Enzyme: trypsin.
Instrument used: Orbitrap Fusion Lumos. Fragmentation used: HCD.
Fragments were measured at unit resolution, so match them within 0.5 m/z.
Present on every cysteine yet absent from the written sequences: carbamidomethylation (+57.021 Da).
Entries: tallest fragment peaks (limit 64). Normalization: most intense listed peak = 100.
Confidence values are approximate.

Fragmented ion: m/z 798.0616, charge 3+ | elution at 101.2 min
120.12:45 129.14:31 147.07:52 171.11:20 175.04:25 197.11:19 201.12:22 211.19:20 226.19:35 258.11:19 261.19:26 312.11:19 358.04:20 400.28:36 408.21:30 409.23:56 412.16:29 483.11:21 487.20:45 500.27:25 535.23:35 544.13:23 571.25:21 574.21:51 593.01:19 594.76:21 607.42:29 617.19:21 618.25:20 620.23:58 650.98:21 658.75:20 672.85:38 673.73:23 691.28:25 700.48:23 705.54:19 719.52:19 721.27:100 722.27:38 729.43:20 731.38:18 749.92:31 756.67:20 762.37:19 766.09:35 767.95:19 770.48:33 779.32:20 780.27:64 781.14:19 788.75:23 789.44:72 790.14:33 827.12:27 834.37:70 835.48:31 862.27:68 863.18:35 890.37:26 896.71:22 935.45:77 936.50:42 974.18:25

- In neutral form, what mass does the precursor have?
  2391.163 Da; that is (m/z − 1.00728) times 3.

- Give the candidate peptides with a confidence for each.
  GPDHQPVMPQADALTLFSSPQR (firm)

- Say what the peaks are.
  721.27 [y(6)]; 935.45 [y(8)]; 834.37 [y(7)]; 862.27 [b(8)]; 780.27 [b(15)++]; 574.21 [y(5)]; 487.20 [y(4)]; 120.12 [immonium F]; 936.50 [y(8) isotope]; 722.27 [y(6) isotope]; 672.85 [b(13)++]; 400.28 [y(3)]; 766.09 [y(14)++]; 863.18 [b(8) isotope]; 535.23 [b(5)]; 835.48 [y(7) isotope]; 175.04 [y(1)]; 544.13 [b(10)++]; 729.43 [b(14)++]; 731.38 [b(7)]

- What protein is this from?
  Zinc finger CCCH-type antiviral protein 1 (Zc3hav1, Q3UPF5), residues 787 to 808.